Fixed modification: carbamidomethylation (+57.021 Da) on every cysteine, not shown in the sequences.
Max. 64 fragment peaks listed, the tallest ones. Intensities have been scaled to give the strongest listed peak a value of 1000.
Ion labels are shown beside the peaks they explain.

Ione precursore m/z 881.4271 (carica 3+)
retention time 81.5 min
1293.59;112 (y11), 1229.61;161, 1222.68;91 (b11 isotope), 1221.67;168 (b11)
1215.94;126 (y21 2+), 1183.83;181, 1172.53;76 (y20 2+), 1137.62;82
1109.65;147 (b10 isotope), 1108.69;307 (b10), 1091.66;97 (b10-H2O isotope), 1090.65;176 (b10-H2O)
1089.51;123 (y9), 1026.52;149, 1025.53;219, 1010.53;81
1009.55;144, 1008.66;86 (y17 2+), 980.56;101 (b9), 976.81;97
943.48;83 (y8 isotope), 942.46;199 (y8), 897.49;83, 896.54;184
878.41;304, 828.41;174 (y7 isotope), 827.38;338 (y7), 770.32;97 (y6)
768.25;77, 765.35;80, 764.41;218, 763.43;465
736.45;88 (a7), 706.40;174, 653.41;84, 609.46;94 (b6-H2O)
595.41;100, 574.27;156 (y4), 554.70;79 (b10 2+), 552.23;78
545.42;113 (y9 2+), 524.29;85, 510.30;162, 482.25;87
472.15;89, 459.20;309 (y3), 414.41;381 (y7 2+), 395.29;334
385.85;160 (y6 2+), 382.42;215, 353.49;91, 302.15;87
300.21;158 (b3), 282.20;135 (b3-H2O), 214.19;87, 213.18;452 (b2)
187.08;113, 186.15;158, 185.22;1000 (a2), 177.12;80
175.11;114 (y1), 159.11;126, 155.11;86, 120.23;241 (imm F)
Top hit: IVSVDLHTDQIQGFFDGPVDHM(ox)R
Assignment confidence: confident, 99%
Elemental formula: C116H176N32O37S
Calculated mass: 2641.2595 Da
Explained intensity: 56%
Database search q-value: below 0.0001
Species: Mycolicibacterium smegmatis
Observed mass: 2641.259 Da
Order not fixed by the main ion series: I1-V2, V4-L6, H7-D9, G13-F14, P18-V19, H21-M22

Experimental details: Taxonomy: Mycolicibacterium smegmatis. Sample conditions: material: whole cells; medium: Middlebrook 7H9; time: mid-exponential phase (OD600 0.8); genotype: wild type. The enzyme used for digestion was trypsin. Measurements were performed with Orbitrap Fusion as the instrument. The fragment scans are low resolution (about ±0.5 m/z).